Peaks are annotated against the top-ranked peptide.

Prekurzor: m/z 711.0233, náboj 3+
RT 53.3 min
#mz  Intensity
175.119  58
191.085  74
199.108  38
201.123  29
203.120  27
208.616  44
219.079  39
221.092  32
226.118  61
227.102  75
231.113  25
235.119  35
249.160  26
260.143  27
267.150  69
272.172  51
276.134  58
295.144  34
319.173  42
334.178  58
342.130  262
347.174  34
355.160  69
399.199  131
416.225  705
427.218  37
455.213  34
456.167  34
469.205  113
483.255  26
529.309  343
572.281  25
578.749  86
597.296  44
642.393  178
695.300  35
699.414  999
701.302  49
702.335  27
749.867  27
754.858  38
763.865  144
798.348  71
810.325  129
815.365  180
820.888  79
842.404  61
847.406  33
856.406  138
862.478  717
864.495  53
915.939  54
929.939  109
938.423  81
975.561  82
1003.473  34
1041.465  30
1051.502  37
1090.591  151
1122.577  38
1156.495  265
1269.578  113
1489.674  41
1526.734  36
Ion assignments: {"y1": 175.119, "a2": 191.085, "internal PE-CO": 199.108, "y4²⁺": 208.616, "b2": 219.079, "internal YG": 221.092, "internal PQ": 226.118, "internal PE": 227.102, "internal MK": 260.143, "y3": 319.173, "internal IYG": 334.178, "internal PED": 342.130, "b3": 347.174, "internal PQE": 355.160, "y4-NH3": 399.199, "y4": 416.225, "internal PEDI": 455.213, "internal PQEN": 469.205, "internal KPQE": 483.255, "y5": 529.309, "b5": 572.281, "b10²⁺": 578.749, "y6": 642.393, "internal PQENPE": 695.300, "y7": 699.414, "b7-NH3": 798.348, "b7": 815.365, "y8": 862.478, "y9": 975.561, "b9": 1041.465, "y10": 1090.591, "b10": 1156.495, "b11": 1269.578, "b13": 1489.674}
Top hit: SMKPQENPEDIYGILPGSR
ID confidence: high, 99%
Precursor mass error: +3.1 ppm | Intensity explained: 76% | Precursor neutral mass: 2130.048 Da

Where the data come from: The sample was taken from Maribacter sp. MAR_2009_72. Sample details: strain: MAR_2009_72 (DSM 29384); material: cells; medium: HaHa_100V with 0.3 g/L casamino acids; treatment: galactose; dose: 2 g/L; time: harvest at OD600 0.25. Cleavage enzyme: trypsin. The instrument was Q Exactive HF, and the fragmentation method was HCD.